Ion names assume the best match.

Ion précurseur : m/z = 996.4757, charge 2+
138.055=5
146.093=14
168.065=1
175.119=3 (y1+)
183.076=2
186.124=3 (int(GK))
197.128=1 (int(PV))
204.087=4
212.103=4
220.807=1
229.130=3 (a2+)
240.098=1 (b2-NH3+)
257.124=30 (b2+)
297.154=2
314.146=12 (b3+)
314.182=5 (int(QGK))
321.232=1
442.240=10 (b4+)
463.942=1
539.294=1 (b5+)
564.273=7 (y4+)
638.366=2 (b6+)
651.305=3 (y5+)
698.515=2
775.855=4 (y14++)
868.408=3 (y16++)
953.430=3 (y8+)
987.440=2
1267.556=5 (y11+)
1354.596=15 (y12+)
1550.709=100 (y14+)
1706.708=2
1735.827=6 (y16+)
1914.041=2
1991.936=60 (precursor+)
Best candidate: [Carbamidomethyl]-AQGKPVSGQESSQSPYER (tentative)
Observed mass: 1990.937 Da

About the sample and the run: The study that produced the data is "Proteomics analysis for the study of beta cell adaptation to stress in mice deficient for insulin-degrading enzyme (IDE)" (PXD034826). Species: Mus musculus. Sample conditions: strain: NOD; material: pancreatic islets. Proteolytic enzyme: trypsin. The instrument used was timsTOF. Fragment peaks have been charge-reduced to 1+ wherever their charge could be determined.